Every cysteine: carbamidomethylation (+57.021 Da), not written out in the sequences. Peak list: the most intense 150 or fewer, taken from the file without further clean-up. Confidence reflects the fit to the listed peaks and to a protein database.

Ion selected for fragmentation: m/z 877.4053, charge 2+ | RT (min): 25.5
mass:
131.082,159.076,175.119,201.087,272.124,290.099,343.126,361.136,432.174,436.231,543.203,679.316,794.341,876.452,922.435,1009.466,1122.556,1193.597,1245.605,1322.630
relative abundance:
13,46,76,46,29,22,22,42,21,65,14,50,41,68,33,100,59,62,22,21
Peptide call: ASSDAEALSKDQDFNR
Match confidence: almost certain, 99%
Mods: none; Precursor error: +2.6 ppm; Matched intensity: 89%; Cleavages seen: 11 of 15; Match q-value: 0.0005; Taxon: Equus caballus; Cleavage: one end was not made by the enzyme; Residues whose order the peaks leave open: A1-S2, S3-D4, Q12-D13, F14-N15
Assignments: y8 1009.47, y1 175.12, y3 436.23, y10 1193.60, y9 1122.56, y5 679.32, b2 159.08, AE internal 201.09, b4 361.14, y6 794.34, y7 922.44, AEA internal 272.12, b4-H2O 343.13, SSD internal 290.10, b5 432.17, y11 1322.63, b6-H2O 543.20, a2 131.08

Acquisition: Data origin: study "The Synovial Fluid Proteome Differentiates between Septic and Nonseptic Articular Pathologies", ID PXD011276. Sample: Equus caballus. Sample details: material: synovial fluid; health: healthy; collection: post mortem, abattoir; extract: ProteoMiner low-abundance protein enrichment, on-bead tryptic digest. The digesting enzyme was trypsin. The data come from Q Exactive.